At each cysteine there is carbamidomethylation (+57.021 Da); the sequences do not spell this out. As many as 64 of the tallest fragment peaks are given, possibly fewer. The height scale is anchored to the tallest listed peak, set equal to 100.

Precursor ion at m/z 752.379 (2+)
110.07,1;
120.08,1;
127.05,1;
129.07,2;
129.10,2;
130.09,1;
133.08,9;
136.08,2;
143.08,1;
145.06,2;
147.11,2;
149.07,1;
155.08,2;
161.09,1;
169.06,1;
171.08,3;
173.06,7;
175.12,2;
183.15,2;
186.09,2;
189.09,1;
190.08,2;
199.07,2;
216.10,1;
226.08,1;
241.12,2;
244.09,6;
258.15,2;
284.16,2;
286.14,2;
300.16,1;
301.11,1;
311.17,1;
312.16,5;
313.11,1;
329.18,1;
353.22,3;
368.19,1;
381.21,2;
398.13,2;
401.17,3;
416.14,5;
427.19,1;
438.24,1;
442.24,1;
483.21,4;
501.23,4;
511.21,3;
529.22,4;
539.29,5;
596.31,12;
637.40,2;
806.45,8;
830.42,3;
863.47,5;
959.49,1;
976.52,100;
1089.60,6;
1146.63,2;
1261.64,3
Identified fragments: 175.12 -> y1 +R | 442.24 -> y4 +P[Oxidation]GP | 539.29 -> y5 +P | 596.31 -> y6 +G | 806.45 -> y8 +PI | 863.47 -> y9 +G | 976.52 -> y10 +P[Oxidation] | 1089.60 -> y11 +L | 1146.63 -> y12 +G | 173.06 -> b2 +DG | 244.09 -> b3 +A | 959.49 -> y10-NH3 | 226.08 -> b3-H2O | 398.13 -> b5-NH3 | 511.21 -> b6-NH3 | 145.06 -> a2 | 216.10 -> a3 | 129.07 -> GA internal | 143.08 -> P[Oxidation]G-CO internal | 155.08 -> GP internal | 171.08 -> P[Oxidation]G internal | 186.09 -> AN internal | 284.16 -> GLP[Oxidation] internal | 381.21 -> LP[Oxidation]GP internal | 438.24 -> P[Oxidation]GPIG internal
Ranking:
1) DGANGLP[Oxidation]GPIGPP[Oxidation]GPR 70%
2) other 30%
Measured neutral mass: 1502.743 Da

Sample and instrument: Sample source (organism): Danio rerio. Recorded for this sample: material: larval heads. Proteins were digested with trypsin. The peptides were measured on Q Exactive. Note that fragments of known charge are reported as if singly charged.